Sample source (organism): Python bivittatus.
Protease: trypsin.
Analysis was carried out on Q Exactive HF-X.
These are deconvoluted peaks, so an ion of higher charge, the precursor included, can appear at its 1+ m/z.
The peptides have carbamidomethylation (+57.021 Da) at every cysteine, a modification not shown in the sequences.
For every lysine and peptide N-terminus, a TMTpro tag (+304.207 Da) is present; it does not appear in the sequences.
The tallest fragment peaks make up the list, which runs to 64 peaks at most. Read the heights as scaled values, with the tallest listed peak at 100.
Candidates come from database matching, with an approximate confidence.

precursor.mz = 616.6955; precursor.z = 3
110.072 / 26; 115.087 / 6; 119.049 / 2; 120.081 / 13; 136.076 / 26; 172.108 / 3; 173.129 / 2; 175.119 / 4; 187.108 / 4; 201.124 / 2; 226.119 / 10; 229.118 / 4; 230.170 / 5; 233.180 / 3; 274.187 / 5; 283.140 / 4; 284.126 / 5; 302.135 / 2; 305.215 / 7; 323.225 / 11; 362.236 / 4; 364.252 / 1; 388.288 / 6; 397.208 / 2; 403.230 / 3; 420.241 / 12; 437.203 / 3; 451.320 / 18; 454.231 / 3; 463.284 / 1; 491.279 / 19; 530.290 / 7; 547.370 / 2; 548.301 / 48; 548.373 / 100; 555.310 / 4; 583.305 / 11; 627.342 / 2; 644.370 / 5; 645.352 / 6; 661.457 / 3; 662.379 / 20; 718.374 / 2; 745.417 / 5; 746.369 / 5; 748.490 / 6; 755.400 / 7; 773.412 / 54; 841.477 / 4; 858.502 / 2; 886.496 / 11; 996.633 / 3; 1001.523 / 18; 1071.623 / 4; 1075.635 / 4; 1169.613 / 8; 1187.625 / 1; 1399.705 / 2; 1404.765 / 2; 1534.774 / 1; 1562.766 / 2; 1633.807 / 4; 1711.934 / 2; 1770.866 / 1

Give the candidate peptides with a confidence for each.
{"GEGPQLDVSLPK": "99%"}

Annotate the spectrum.
451.320 y1+ +K | 548.373 y2+ +P | 661.457 y3+ +L | 748.490 y4+ +S | 362.236 b1+ +G | 491.279 b2+ +E | 548.301 b3+ +G | 645.352 b4+ +P | 773.412 b5+ +Q | 886.496 b6+ +L | 1001.523 b7+ +D | 1187.625 b9+ +VS | 530.290 b3-H2O+ | 627.342 b4-H2O+ | 755.400 b5-H2O+ | 1169.613 b9-H2O+ | 463.284 a2+ | 745.417 a5+ | 858.502 a6+ | 173.129 int SL-CO | 187.108 int VS | 201.124 int SL | 226.119 int PQ | 229.118 int LD | 283.140 int GPQ | 284.126 int EGP | 302.135 int DVS | 454.231 int PQLD | 305.215 intact tag